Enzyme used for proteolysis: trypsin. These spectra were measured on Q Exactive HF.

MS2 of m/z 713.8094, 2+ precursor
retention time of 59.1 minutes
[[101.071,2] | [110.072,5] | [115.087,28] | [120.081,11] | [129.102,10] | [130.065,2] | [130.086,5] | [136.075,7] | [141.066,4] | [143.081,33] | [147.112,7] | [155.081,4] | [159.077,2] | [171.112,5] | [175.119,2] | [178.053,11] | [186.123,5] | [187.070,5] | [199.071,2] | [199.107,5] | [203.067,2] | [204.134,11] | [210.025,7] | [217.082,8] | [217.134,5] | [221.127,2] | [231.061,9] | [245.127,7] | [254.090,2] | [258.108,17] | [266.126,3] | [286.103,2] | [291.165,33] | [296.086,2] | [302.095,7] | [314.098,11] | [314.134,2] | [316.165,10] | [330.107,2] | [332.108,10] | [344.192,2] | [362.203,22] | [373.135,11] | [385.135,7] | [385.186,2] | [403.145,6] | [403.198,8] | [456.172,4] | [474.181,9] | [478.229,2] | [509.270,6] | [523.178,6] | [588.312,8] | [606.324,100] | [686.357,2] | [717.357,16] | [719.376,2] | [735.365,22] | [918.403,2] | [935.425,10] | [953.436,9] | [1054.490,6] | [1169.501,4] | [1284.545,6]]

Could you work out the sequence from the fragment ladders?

With m/z 713.8094 and charge 2+, the precursor has a neutral mass of 1425.604 Da.

y series | from C-terminus | start H2O + H+ (19.018):
y1 147.112: +128.094 = K
y2 204.134: +57.022 = G
y3 291.165: +87.031 = S
y4 362.203: +71.038 = A
y5 509.270: +147.067 = F
y6 606.324: +97.054 = P
y7 735.365: +129.041 = E
y(n) 953.436: +218.071 = possibly A + M(+15.99), or M + S
y(n) 1054.490: +101.054 = T
y(n) 1169.501: +115.011 = D
y(n) 1284.545: +115.044 = D
What remains between the final y ion and the whole peptide (MH+)? 142.07 = maybe A + A

b series from the N-terminal end, starting value H+ (1.007):
b2 143.081: +142.074 = maybe A + A
b3 258.108: +115.027 = D
b4 373.135: +115.027 = D
b5 474.181: +101.046 = T

Result: <gap 142.074>DDT<gap 218.071>EPFASGK, incomplete where a mass is shown.

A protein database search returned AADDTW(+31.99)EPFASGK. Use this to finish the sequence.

Gap 142.074 -> AA (142.074)
Gap 218.071 -> W(+31.99) (218.069)
The whole peptide comes to 1425.605 Da, against 1425.604 measured.

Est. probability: 90%
Fragment assignments: y1 (147.112), y2 (204.134), y3 (291.165), y4 (362.203), y5 (509.270), y6 (606.324), y7 (735.365), y8 (953.436), y9 (1054.490), y10 (1169.501), y11 (1284.545), b2 (143.081), b3 (258.108), b4 (373.135), b5 (474.181), y1-H2O (129.102), y1-NH3 (130.086), y2-H2O (186.123), y4-H2O (344.192), y6-H2O (588.312), y7-H2O (717.357), y8-H2O (935.425), b5-H2O (456.172), a2 (115.087), internal-AS-H2O (141.066), internal-AS (159.077), internal-AD (187.070), internal-DT-H2O (199.071), internal-DD-CO (203.067), internal-DT (217.082), internal-PF-CO (217.134), internal-DD (231.061), internal-PF (245.127), internal-ADD (302.095), internal-DDT-H2O (314.098), internal-PFA (316.165), internal-DDT (332.108), internal-ADDT (403.145), internal-PFAS (403.198), imm(F) (120.081)